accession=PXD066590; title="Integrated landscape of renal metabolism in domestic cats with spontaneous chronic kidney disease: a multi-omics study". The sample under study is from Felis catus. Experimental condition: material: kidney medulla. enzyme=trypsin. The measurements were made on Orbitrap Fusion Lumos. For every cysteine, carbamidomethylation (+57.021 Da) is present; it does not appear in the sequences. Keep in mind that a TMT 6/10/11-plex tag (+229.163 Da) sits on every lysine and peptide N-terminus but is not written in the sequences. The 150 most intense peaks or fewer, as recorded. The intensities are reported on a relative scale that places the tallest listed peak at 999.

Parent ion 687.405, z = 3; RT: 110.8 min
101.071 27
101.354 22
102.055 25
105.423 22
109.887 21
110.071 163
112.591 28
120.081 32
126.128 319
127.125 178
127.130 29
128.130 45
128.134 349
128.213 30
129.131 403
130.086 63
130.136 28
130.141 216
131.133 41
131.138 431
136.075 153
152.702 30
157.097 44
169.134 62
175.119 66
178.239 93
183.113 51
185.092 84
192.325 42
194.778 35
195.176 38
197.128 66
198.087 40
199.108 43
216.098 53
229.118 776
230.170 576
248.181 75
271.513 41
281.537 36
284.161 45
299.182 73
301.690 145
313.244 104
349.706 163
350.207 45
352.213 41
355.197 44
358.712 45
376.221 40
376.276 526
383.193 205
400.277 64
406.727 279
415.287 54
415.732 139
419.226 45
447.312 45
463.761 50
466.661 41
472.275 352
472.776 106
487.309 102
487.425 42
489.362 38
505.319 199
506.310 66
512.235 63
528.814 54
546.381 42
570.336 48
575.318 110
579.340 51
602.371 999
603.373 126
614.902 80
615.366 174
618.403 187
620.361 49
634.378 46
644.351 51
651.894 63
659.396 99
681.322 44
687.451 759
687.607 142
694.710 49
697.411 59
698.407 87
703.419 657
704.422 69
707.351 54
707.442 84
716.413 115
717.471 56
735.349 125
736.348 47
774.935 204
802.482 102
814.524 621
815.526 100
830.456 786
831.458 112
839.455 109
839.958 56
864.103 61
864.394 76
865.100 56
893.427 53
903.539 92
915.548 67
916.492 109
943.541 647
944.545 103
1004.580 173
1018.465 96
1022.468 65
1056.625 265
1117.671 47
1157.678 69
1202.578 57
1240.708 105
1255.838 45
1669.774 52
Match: GISQTNLITTVTPEK (0.99)
Calculated mass: 2059.1931 Da; Protein match: FERM domain-containing protein (EPB41L3, A0ABI7W948); Neutral mass: 2059.193 Da; Order not shown by the fragments: G1-I2
Ions assigned:
m/z 101.071: immonium Q
m/z 102.055: immonium E
m/z 126.128: reporter
m/z 127.125: reporter
m/z 127.130: reporter
m/z 128.130: reporter
m/z 128.134: reporter
m/z 129.131: reporter
m/z 130.136: reporter
m/z 130.141: reporter
m/z 131.133: reporter
m/z 131.138: reporter
m/z 198.087: int(SQ-H2O)
m/z 199.108: int(TP)
m/z 216.098: int(SQ)
m/z 230.170: cleaved tag
m/z 301.690: y3++
m/z 352.213: y4++
m/z 376.276: y1+
m/z 400.277: b2+
m/z 487.309: b3+
m/z 505.319: y2+
m/z 602.371: y3+
m/z 603.373: y3+ isotope
m/z 615.366: b4+
m/z 698.407: b5-H2O+
m/z 703.419: y4+
m/z 704.422: y4+ isotope
m/z 716.413: b5+
m/z 802.482: y5+
m/z 830.456: b6+
m/z 831.458: b6+ isotope
m/z 903.539: y6+
m/z 915.548: a7+
m/z 943.541: b7+
m/z 944.545: b7+ isotope
m/z 1004.580: y7+
m/z 1056.625: b8+
m/z 1117.671: y8+
m/z 1157.678: b9+
m/z 1240.708: b10-H2O+